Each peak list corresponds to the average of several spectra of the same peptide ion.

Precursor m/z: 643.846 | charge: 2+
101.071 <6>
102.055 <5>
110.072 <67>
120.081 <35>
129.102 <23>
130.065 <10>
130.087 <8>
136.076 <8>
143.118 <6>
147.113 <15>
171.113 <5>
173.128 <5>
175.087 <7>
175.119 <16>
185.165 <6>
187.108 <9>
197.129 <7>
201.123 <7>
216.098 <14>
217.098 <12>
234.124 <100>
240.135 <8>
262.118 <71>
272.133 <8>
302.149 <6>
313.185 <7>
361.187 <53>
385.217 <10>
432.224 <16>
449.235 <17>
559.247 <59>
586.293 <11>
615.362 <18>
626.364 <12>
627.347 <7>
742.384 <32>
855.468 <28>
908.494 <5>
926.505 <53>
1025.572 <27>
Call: NFVALVGHTGSGK
Match confidence: almost certain
Modified residues: none
Molecular formula: C57H91N17O17
Monoisotopic mass: 1285.6779 Da
Explained intensity: 73%
Cleavages seen: 7 of 12
Protein: Multidrug resistance-like ATP-binding protein MdlB (mdlB, P0AAG5)
Protein positions: 368-380
Order not fixed by the main ion series: N1-F2, V6-G7, T9-G12
Annotation:
101.071 <6> = unknown
102.055 <5> = unknown
110.072 <67> = imm H
120.081 <35> = imm F
129.102 <23> = y1-18
130.065 <10> = unknown
130.087 <8> = y1-17
136.076 <8> = unknown
143.118 <6> = int VA-28
147.113 <15> = y1
171.113 <5> = int VA
173.128 <5> = unknown
175.087 <7> = unknown
175.119 <16> = unknown
185.165 <6> = unknown
187.108 <9> = y2-17
197.129 <7> = unknown
201.123 <7> = unknown
216.098 <14> = unknown
217.098 <12> = unknown
234.124 <100> = a2
240.135 <8> = unknown
262.118 <71> = b2
272.133 <8> = unknown
302.149 <6> = unknown
313.185 <7> = unknown
361.187 <53> = b3
385.217 <10> = unknown
432.224 <16> = b4
449.235 <17> = y5
559.247 <59> = unknown
586.293 <11> = y6
615.362 <18> = unknown
626.364 <12> = b6-18
627.347 <7> = b6-17
742.384 <32> = y8
855.468 <28> = y9
908.494 <5> = y10-18
926.505 <53> = y10
1025.572 <27> = y11

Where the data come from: The sample material stems from Escherichia coli. Fragmentation = HCD.